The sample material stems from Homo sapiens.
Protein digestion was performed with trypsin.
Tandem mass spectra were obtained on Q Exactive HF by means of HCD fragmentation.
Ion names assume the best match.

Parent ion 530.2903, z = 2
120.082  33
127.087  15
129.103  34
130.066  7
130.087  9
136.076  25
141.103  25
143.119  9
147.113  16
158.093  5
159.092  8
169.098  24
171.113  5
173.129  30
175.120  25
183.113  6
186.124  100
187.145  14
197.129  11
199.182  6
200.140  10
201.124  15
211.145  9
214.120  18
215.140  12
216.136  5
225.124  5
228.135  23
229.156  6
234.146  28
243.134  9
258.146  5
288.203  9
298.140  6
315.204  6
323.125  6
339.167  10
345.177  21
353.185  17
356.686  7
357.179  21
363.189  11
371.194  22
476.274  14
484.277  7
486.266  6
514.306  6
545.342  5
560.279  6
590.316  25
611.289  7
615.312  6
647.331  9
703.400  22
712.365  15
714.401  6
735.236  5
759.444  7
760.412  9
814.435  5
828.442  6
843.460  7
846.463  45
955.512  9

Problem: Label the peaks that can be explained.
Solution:
- y1 +K, 147.113
- y2 +S, 234.146
- y3 +E, 363.189
- y4 +L, 476.274
- y5 +N, 590.316
- y6 +I, 703.400
- y7 +E(+14.02), 846.463
- b2 +NV, 214.120
- b3 +E(+14.02), 357.179
- y1-H2O, 129.103
- y1-NH3, 130.087
- y2-H2O, 216.136
- y3-H2O, 345.177
- y7-H2O, 828.442
- b3-H2O, 339.167
- a2, 186.124
- int E(+14.02)IN-H2O, 353.185
- int E(+14.02)IN, 371.194
- int E(+14.02)INL, 484.277

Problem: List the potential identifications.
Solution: NVE(+14.02)INLESK
ID confidence: 90%

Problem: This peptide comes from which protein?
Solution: Telomere-associated protein RIF1 (RIF1, Q5UIP0), residues 1377 to 1385.

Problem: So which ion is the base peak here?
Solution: m/z 186.124 is identified as a2, representing the first 2 residues (NV), charge 1+, minus CO.

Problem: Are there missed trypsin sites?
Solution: Zero.

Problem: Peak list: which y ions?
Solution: y1, y2, y3, y4, y5, y6 and y7.